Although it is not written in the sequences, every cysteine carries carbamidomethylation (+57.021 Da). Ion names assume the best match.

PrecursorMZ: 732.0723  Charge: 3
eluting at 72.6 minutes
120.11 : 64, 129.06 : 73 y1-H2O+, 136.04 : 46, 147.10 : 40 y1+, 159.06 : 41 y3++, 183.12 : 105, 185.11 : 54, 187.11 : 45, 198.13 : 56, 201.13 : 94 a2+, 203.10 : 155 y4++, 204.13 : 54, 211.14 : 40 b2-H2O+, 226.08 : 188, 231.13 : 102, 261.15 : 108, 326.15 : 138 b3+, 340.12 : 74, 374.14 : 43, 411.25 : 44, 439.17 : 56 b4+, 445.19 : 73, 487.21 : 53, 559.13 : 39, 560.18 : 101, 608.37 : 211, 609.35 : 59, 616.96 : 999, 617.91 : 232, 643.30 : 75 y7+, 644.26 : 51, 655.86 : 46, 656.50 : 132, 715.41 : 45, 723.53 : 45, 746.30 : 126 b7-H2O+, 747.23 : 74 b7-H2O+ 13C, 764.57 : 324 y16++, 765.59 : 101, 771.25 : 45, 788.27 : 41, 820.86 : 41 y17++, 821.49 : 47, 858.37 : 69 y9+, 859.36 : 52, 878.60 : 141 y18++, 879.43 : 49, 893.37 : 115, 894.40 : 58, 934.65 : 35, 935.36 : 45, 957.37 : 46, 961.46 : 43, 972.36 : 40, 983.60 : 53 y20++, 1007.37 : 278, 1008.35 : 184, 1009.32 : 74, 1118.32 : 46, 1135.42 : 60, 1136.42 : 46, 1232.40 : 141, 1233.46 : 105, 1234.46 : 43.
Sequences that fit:
#1 DIPIDLPSVDTAVSKPAASGLK | very high
PTMs: none | Chemical formula: C97H164N24O33 | Calculated mass: 2193.1893 Da | Error: +2.6 ppm | Explained intensity: 24% | Backbone bonds with an ion: 10 of 21 | From protein: Peroxisomal multifunctional enzyme type 2 (A0A913Y5X7) | Location: 589-610 | Organism: Exaiptasia diaphana | Observed mass: 2193.195 Da | Residues whose order the peaks leave open: D1-I2, P7-V13, S14-K15, P16-A18, G20-L21

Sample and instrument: The specimen is from Exaiptasia diaphana. Sample details: material: host tissue fraction (symbionts removed). The protease used was trypsin. Mass spectrometer: Orbitrap Fusion Lumos. Fragmentation method: HCD. The fragment scans are low resolution (about ±0.5 m/z).